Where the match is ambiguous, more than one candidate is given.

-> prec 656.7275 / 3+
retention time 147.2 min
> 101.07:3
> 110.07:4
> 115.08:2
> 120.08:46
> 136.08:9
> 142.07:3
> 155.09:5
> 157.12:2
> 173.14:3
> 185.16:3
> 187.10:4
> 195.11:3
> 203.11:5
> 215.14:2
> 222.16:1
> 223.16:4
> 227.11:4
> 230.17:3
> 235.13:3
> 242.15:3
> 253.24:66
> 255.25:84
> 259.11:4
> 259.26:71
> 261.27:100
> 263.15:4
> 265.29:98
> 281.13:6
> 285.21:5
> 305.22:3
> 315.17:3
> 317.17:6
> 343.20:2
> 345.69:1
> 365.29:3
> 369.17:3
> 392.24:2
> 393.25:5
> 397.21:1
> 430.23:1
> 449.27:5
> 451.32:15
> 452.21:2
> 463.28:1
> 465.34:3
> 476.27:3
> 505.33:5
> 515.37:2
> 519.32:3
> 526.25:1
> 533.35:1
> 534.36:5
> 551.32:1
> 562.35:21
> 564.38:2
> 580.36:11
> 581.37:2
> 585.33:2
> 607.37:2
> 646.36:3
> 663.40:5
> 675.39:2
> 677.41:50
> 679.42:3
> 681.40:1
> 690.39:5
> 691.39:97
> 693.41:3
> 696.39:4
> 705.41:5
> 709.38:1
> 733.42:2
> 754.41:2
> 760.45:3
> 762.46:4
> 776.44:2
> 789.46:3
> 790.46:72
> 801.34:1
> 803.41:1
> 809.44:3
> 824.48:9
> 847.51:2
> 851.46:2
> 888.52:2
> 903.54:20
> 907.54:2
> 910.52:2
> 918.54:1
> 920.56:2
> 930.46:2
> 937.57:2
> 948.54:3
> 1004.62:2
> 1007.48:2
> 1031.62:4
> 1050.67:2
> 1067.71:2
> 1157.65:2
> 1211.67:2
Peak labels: 451.32 (y1 +K(tmtpro)) | 580.36 (y2 +E) | 677.41 (y3 +P) | 824.48 (y4 +F) | 937.57 (y5 +L) | 760.45 (y10++) | 392.24 (b1 +(tmtpro)-S) | 449.27 (b2 +G) | 562.35 (b3 +I) | 691.39 (b4 +E) | 790.46 (b5 +V) | 903.54 (b6 +I) | 534.36 (a3) | 663.40 (a4) | 762.46 (a5) | 120.08 (imm F) | 305.22 (tag ion)
Interpretation: (tmtpro)-SGIEVIQLFPEK(tmtpro) [0.99]
Elemental formula: C79[13C]14H152N16[15N]4O25
Calculated monoisotopic mass: 1967.1589 Da
Precursor error: +0.9 ppm
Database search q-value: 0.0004
Precursor neutral mass: 1967.161 Da
Cleavage: one end was not made by the enzyme

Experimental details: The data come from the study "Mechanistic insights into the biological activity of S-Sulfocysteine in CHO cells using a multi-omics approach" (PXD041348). Organism of origin: Cricetulus griseus. Sample conditions: run type: fraction series; strain: CHO-K1 GS; material: cells; extract: tryptic peptides, high pH reversed-phase fraction; fraction: fraction 3. The enzyme used for digestion was trypsin. For these measurements the instrument was timsTOF Pro.